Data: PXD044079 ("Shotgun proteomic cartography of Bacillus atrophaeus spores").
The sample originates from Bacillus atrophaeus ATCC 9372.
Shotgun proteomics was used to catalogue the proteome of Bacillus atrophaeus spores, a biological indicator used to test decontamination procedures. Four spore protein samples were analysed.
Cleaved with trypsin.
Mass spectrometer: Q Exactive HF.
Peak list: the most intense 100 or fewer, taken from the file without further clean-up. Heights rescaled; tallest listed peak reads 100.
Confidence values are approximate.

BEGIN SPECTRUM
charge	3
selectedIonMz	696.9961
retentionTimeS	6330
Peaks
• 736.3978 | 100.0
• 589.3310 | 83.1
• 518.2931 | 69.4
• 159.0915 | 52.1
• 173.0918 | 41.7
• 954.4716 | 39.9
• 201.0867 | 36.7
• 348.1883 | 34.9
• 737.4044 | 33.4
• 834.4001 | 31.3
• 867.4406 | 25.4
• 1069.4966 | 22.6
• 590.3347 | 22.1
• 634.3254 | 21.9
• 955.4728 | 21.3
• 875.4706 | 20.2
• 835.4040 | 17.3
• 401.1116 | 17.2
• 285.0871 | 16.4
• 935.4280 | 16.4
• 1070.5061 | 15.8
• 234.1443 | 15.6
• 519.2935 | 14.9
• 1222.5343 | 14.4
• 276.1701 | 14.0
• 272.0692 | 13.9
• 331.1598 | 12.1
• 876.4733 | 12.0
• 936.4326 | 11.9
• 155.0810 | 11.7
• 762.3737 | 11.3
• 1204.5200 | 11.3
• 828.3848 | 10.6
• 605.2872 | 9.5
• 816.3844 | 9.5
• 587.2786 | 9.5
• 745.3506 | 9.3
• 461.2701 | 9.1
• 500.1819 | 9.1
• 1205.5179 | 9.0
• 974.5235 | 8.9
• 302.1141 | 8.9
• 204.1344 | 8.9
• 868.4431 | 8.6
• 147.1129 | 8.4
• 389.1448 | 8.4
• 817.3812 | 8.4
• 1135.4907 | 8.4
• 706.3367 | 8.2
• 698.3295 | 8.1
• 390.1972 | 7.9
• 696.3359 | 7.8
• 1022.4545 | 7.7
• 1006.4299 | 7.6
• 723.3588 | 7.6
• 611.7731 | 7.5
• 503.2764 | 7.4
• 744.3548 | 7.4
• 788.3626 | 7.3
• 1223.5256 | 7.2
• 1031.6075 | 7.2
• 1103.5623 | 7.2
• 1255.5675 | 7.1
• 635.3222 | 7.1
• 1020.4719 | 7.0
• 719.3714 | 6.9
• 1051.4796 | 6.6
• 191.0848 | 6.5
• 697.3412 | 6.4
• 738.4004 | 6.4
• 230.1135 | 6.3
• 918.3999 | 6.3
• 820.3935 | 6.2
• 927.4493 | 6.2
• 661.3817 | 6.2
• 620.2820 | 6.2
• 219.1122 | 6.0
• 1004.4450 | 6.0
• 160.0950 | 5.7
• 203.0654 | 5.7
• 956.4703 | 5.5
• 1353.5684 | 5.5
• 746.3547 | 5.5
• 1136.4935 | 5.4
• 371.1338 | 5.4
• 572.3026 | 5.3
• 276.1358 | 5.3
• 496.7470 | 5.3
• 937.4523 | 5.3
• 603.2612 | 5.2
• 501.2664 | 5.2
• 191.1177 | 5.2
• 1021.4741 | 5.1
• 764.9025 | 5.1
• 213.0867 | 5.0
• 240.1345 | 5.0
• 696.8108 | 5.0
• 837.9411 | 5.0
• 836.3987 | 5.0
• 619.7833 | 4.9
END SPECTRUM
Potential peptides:
#1 AEFKETQWDSMFAGLNSK - 99%
Modified residues: none; Formula: C93H137N23O30S; Error: +2.0 ppm; Matched intensity: 71%; Cleavages seen: 14 of 17; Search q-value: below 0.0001; Source protein: Cystine ABC transporter (Substrate-binding lipoprotein) (BATR1942_20480, A0ABM5M4V6); Location: 87-104; Organism: Bacillus atrophaeus; Neutral mass: 2087.966 Da; Stretches of unproven order: A1-E2, F3-E5
Labelled peaks:
y1 147.11
imm W 159.09
imm W 13C 160.10
a2 173.09
int. FA-CO 191.12
b2 201.09
int. DS 203.07
int. FA 219.11
b4-NH3++ 230.11
y2 234.14
int. FAG 276.14
int. FK 276.17
int. WD 302.11
y3-NH3 331.16
y3 348.19
int. WDS-H2O 371.13
int. WDS 389.14
y4 461.27
y5-NH3 501.27
y5 518.29
y5 13C 519.29
y6-NH3 572.30
b5-H2O 587.28
y6 589.33
y6 13C 590.33
b10-NH3++ 603.26
b5 605.29
b10++ 611.77
y11-NH3++ 619.78
y11-NH3++ 13C 620.28
b6 706.34
y7-NH3 719.37
y7 736.40
y7 13C 737.40
b7-H2O 816.38
b7-H2O 13C 817.38
b7 834.40
b7 13C 835.40
y8 867.44
y8 13C 868.44
y9-NH3 937.45
y9 954.47
y9 13C 955.47
y9 13C2 956.47
b8 1020.47
b8 13C 1021.47
y10-H2O 1051.48
y10 1069.50
y10 13C 1070.51
b9 1135.49
b9 13C 1136.49
b10-H2O 1204.52
b10-H2O 13C 1205.52
b10 1222.53
y11 1255.57
b11 1353.57